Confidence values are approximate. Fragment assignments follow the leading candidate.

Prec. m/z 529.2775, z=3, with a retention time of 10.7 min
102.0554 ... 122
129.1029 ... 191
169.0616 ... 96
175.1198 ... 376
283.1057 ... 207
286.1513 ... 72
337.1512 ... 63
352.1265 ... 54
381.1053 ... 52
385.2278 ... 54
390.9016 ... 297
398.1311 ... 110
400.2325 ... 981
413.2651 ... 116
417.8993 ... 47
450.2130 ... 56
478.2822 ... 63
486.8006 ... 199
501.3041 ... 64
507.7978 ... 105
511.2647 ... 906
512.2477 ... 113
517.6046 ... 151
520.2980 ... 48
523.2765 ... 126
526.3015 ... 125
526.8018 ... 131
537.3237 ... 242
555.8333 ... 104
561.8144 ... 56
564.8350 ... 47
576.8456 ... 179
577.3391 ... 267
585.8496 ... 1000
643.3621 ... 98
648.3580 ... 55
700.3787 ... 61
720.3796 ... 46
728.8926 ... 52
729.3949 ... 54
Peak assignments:
y10++	585.8496
y1	175.1198
y10-NH3++	577.3391
y9++	537.3237
b3-H2O	283.1057
y8++	486.8006
y10-H2O++	576.8456
p-H2O+++	523.2765
a1	102.0554
y7++	413.2651
b4-H2O	398.1311
y11++	643.3621
b2-H2O	169.0616
y8-NH3++	478.2822
y12++	700.3787
y13++ isotope	729.3949
y13++	728.8926
y13-NH3++	720.3796
Interpretation: EGNDPTFGARPLRR
Conf.: fairly high
Modified residues: none
Formula: C67H108N24O21
Precursor error: -0.9 ppm
Matched intensity: 48%
Backbone bonds with an ion: 8 of 13
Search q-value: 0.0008
Neutral mass: 1584.811 Da
Order not fixed by the main ion series: G8-R13

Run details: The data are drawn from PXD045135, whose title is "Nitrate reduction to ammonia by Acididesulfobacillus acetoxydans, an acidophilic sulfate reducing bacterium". Derived from Acididesulfobacillus acetoxydans. Digestion: trypsin. The measurements used Orbitrap Exploris 480 as the mass spectrometer and HCD for fragmentation.